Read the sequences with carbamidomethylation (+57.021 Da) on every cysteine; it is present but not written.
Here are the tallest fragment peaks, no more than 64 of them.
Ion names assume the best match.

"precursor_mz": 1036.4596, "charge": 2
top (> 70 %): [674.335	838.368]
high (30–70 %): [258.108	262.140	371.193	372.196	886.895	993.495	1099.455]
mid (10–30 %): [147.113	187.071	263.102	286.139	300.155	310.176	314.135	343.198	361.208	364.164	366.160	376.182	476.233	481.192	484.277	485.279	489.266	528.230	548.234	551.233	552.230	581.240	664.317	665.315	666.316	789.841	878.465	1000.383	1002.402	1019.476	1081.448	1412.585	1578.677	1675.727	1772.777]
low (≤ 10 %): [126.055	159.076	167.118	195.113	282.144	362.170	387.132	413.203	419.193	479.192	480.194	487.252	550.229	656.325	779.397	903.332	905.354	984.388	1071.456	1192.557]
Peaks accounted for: 147.113 y1 +K, 262.140 y2 +D, 361.208 y3 +V, 476.233 y4 +D, 674.335 y6 +PT, 1192.557 y11, 1578.677 y14 +PCE, 789.841 y14++, 1675.727 y15 +P, 838.368 y15++, 1772.777 y16 +P, 886.895 y16++, 187.071 b2 +DA, 300.155 b3 +L, 343.198 y3-H2O, 656.325 y6-H2O, 282.144 b3-H2O, 159.076 a2, 167.118 int(PP-CO), 195.113 int(PP), 314.135 int(PTD), 387.132 int(PCE), 413.203 int(VPTD), 528.230 int(PTDVD), 581.240 int(PPPCE)
Top candidate: DALPPPCESACTVPTDVDK
Probability correct: 90%
Next best: none close
Chemical formula: C86H138N22O33S2 | Monoisotopic mass: 2070.9238 Da | Error: -9.2 ppm | Matched intensity: 48% | Bonds covered: 10 of 18 | Source protein: Inorganic pyrophosphatase (PPA1, Q15181) | Protein's organism: Homo sapiens

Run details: The biological material was derived from Homo sapiens. The sample: clinical group: histologically normal; time: adult; material: monocytes; extract: basic reversed-phase peptide fractionation; method: basic reversed-phase fractionation, LTQ Orbitrap Elite; fraction: 15. Frag. method: HCD.